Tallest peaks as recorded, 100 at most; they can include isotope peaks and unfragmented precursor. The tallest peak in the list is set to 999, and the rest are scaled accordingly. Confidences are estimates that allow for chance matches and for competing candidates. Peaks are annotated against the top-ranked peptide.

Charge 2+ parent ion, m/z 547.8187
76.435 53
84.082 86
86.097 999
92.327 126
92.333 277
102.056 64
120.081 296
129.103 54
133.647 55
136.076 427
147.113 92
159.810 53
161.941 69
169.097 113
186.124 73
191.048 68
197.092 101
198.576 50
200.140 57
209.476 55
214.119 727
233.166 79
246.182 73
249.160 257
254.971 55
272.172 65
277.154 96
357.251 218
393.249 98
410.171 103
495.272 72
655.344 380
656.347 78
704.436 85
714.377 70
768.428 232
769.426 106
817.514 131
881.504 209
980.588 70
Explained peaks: 86.097 [imm. L/I]; 214.119 [b2]; 655.344 [y5]; 120.081 [imm. F]; 768.428 [y6]; 881.504 [y7]; 769.426 [y6 isotope]; 410.171 [int(FDF)]; 197.092 [b2-NH3]; 393.249 [y3]; 147.113 [y1]; 84.082 [imm. K-NH3]; 656.347 [y5 isotope]; 246.182 [y2]; 186.124 [a2]; 129.103 [y1-H2O]
Possible identities:
1. VNILFDFVK (confident, 99%)
Mods: none; Molecular formula: C54H83N11O13; Calculated monoisotopic mass: 1093.6172 Da; Error: +5.2 ppm; Intensity explained: 58%; Protein match: Eukaryotic translation initiation factor 5 (Eif5, P59325); Location: 238-246

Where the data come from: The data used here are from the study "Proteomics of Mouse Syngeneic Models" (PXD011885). Source species: Mus musculus. Sample details: strain: F9; tumor type: teratocarcinoma; extract: membrane-enriched fraction. Enzyme: trypsin. The measurements used Q Exactive as the mass spectrometer and HCD for fragmentation.